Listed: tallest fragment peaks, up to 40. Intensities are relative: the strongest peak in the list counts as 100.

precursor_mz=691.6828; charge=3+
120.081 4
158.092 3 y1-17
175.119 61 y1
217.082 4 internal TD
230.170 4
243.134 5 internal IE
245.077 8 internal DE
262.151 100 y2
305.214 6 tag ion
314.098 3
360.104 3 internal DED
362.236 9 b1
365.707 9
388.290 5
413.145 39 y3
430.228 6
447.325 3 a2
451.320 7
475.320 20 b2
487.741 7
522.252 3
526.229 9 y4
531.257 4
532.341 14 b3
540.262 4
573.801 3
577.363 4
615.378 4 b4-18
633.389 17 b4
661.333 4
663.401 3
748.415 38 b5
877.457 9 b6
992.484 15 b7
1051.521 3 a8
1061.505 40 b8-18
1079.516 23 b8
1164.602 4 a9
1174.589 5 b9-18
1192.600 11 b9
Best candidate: [TMTpro]-GLGTDEDSLIEIIC[Trioxidation]SR
Chance of being right: 0.90
Modifications: a TMTpro tag on the N-terminus and trioxidation on C14; Elemental formula: C79[13C]7H146N20[15N]2O34S; Error: -0.1 ppm; Backbone bonds with an ion: 13 of 15; Protein match: Annexin A2 (Anxa2, P07356); Species: Mus musculus; Precursor neutral mass: 2072.027 Da; Order not fixed by the main ion series: I10-I12

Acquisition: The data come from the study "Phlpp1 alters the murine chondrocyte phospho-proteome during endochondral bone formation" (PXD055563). The sample originates from Mus musculus. Sample conditions: material: chondrocytes; extract: phosphopeptide enriched (Fe-NTA); fraction: 03. The proteins had been digested by trypsin. Spectra were acquired on Orbitrap Fusion Lumos.